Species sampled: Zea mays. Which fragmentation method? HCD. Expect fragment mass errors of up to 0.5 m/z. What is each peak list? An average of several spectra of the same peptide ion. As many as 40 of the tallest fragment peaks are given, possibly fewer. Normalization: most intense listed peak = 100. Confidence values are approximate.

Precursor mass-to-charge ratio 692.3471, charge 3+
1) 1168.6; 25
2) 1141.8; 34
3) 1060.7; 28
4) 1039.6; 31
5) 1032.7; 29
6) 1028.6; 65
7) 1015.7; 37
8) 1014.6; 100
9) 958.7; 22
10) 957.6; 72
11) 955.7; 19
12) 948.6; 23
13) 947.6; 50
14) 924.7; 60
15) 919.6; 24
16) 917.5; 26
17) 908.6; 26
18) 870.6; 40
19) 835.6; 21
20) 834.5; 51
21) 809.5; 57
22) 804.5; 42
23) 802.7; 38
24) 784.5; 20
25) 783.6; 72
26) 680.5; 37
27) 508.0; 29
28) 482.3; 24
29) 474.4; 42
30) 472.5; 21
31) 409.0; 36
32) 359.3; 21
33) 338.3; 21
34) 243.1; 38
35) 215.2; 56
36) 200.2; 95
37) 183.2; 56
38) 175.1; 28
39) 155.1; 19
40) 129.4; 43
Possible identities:
#1 NLPFHANIEMVEEEFKK (0.90)
Mods: none | Molecular formula: C94H143N23O28S | Theoretical neutral mass: 2074.0194 Da | Intensity explained: 25%
Fragment ions:
a2	200.2
b4	472.5
y5 or b6	680.5
y13(2+)	802.7
y6	809.5
y7	908.6
y15(2+)	924.7
y8	1039.6
y9	1168.6